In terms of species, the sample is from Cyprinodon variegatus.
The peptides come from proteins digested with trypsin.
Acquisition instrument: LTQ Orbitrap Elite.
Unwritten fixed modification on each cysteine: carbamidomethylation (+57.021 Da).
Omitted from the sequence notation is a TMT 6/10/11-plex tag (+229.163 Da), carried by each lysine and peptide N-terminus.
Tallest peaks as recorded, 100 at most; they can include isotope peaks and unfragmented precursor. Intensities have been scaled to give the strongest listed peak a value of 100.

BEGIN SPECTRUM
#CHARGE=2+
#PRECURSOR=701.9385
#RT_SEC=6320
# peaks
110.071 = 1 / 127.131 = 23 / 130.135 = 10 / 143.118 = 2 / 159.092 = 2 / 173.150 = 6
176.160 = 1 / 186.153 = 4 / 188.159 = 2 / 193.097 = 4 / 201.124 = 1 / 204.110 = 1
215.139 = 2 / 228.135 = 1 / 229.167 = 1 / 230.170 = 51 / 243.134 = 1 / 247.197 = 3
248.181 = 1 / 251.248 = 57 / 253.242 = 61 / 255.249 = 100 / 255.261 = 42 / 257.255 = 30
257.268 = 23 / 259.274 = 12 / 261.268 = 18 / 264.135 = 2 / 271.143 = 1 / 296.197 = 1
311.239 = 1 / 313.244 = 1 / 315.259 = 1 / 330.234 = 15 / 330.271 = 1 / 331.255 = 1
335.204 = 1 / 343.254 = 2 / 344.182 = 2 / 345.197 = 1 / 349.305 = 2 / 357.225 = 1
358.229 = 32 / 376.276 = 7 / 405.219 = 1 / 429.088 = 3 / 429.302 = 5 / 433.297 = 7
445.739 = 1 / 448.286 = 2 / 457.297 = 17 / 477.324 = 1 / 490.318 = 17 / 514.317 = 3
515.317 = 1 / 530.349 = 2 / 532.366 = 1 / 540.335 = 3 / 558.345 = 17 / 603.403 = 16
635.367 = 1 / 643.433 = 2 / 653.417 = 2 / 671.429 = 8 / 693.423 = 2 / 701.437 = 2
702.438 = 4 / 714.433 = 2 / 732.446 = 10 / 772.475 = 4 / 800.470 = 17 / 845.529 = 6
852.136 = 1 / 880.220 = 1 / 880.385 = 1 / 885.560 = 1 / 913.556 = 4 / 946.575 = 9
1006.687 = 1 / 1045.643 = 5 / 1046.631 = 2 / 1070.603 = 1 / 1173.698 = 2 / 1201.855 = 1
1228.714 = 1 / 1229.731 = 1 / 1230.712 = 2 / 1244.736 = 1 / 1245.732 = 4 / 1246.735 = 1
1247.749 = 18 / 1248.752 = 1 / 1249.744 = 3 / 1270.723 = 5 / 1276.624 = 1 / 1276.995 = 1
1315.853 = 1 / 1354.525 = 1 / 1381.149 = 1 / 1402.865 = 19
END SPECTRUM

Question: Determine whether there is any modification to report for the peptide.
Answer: No.

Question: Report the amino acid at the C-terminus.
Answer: Lysine, symbol K.

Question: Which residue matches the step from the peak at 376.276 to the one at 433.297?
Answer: The observed gap, 57.021, agrees with the residue mass of glycine (G), 57.021.

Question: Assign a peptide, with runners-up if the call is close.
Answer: QVTLELGGK, probability 0.99

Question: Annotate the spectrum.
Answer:
  230.170 cleaved tag
  358.229 b1
  127.131 tag reporter
  1402.865 precursor
  490.318 y3
  558.345 b3
  457.297 b2
  800.470 b5
  603.403 y4
  330.234 a1
  732.446 y5
  130.135 tag reporter
  946.575 y7
  671.429 b4
  433.297 y2
  376.276 y1
  845.529 y6
  429.302 a2
  1045.643 y8
  913.556 b6
  772.475 a5
  540.335 b3-H2O
  514.317 y8-H2O(2+)
  643.433 a4
  653.417 b4-H2O
  714.433 y5-H2O
  530.349 a3
  693.423 precursor-NH3(2+)
  344.182 internal TLE
  885.560 a6
  228.135 internal LGG